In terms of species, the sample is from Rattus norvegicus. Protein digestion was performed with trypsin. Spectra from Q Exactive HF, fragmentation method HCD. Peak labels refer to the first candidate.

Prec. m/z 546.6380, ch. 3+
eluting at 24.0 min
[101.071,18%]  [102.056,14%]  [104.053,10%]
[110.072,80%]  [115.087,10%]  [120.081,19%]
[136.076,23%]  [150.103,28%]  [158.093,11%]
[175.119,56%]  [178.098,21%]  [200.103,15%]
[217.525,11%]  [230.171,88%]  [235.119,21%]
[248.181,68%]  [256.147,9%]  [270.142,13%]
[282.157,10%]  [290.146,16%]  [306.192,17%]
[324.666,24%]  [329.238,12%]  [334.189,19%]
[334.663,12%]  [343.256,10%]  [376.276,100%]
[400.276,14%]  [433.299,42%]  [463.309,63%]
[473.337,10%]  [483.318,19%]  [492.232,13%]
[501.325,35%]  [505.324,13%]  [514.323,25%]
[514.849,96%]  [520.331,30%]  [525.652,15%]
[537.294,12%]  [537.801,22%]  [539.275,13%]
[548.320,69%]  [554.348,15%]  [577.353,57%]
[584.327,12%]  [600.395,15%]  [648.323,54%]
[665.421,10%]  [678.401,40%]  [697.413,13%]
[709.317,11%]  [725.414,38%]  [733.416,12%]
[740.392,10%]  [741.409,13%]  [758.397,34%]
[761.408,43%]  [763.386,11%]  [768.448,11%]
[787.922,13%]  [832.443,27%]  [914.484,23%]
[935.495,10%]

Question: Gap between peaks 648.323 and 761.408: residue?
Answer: Gap: 113.085 | Match: leucine or isoleucine (L/I) | Residue mass: 113.084

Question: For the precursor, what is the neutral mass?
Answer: The calculation (m/z − 1.00728) × 3 returns 1636.892 Da.

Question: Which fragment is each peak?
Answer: {"101.071": "immonium Q", "104.053": "immonium M", "230.171": "whole tag", "376.276": "y(1)", "433.299": "y(2)", "492.232": "b(2)", "520.331": "y(3)", "577.353": "y(4)", "584.327": "b(4)-CH4SO", "648.323": "b(4)", "678.401": "y(5)", "697.413": "b(5)-CH4SO", "733.416": "a(5)", "761.408": "b(5)", "768.448": "b(6)-CH4SO", "832.443": "b(6)"}

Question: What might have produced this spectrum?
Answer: [TMT6plex]-DM[Oxidation]VGIAQTGSGK[TMT6plex]
Chance of being right: 0.99
Close rivals: none